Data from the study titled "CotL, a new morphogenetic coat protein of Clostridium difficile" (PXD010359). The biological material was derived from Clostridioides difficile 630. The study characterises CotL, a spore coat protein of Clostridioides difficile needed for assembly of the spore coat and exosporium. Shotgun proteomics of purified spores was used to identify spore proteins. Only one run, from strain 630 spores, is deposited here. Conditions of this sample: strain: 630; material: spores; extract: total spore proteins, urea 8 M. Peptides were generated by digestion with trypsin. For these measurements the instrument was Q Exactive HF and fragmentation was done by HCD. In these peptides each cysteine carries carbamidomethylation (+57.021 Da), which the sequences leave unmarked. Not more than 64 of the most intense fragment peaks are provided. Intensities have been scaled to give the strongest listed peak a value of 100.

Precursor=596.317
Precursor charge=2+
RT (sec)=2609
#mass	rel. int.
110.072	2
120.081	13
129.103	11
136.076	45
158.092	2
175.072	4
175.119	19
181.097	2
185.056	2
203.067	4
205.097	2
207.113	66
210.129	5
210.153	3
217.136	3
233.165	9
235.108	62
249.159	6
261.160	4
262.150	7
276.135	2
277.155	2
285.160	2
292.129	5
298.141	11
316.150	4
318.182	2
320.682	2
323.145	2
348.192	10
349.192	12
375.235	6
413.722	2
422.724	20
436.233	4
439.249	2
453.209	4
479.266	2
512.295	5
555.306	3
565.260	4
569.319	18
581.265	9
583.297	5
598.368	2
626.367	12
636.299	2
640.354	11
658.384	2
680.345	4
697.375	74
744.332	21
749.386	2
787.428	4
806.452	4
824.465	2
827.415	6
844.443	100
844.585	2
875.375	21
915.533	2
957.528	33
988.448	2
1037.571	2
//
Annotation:
y8	844.443
y7	697.375
a2	207.113
b2	235.108
imm. Y	136.076
y9	957.528
y8^2	422.724
y1	175.119
y5	569.319
imm. F	120.081
y7^2	349.192
y6	640.354
b3	348.192
int(IF-CO)	233.165
y2	262.150
int(YI-CO)	249.159
y8-NH3	827.415
y3	375.235
y4	512.295
int(IF)	261.160
b7	680.345
y9^2	479.266
int(IFG)	318.182
y5^2	285.160
int(FG)	205.097
y1-NH3	158.092
y6^2	320.682
int(GAGH)	323.145
int(FGA)	276.135
imm. H	110.072
y8-H2O^2	413.722
int(YI)	277.155
Candidates, best first: {"AYIFGAGHISR": 0.99}
Elemental formula: C55H82N16O14
Calculated mass: 1190.6196 Da
Share of listed intensity explained: 77%
Source protein: Xanthine dehydrogenase accessory factor (CD630_15610, Q18C81)
Protein positions: 123-133
Order not shown by the fragments: A1-Y2
Likely also present: DSIMYQYDR, charge 2, m/z 595.76; its peaks: b2 203.067, b3 316.150, y3 453.209, y4 581.265, y5 744.332, y6 875.375